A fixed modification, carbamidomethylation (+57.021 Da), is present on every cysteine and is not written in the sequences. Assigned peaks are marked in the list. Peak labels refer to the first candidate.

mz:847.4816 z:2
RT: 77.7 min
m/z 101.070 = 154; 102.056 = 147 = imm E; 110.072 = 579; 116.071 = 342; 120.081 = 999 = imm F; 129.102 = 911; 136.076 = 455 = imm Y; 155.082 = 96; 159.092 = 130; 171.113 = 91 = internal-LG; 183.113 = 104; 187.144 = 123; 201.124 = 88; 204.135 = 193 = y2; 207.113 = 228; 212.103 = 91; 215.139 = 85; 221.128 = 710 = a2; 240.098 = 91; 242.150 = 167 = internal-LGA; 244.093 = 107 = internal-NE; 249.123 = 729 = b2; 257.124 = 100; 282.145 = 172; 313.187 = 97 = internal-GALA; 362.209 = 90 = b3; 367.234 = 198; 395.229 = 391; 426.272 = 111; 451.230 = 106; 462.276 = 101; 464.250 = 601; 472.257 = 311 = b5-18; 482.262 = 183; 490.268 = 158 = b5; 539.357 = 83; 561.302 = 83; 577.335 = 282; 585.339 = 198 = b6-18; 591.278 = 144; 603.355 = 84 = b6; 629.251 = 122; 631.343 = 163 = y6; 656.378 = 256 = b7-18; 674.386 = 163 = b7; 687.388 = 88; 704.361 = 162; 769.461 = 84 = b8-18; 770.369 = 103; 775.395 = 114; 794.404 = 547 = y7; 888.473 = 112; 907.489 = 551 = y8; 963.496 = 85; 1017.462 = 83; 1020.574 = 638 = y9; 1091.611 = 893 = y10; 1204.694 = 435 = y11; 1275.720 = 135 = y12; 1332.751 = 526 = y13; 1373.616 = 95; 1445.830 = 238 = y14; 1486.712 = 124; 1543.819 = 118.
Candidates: {"TFLGALALIYNEALKG": "99%"}
Modified residues: none
Calculated mass: 1692.9451 Da
Precursor mass error: +2.1 ppm
Explained intensity: 57%
Backbone bonds with an ion: 10 of 15
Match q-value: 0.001
Source protein: Protein S100-A6 (S100A6, P06703)
Order not shown by the fragments: T1-F2, N11-L14, K15-G16

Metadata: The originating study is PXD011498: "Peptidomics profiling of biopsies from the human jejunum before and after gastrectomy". organism=Homo sapiens. Experimental condition: material: jejunum biopsy tissue; extract: peptides, guanidine HCl homogenate, acetonitrile precipitation, HLB solid phase extraction, reduced and alkylated. Digestion enzyme: none used. Spectra from Q Exactive.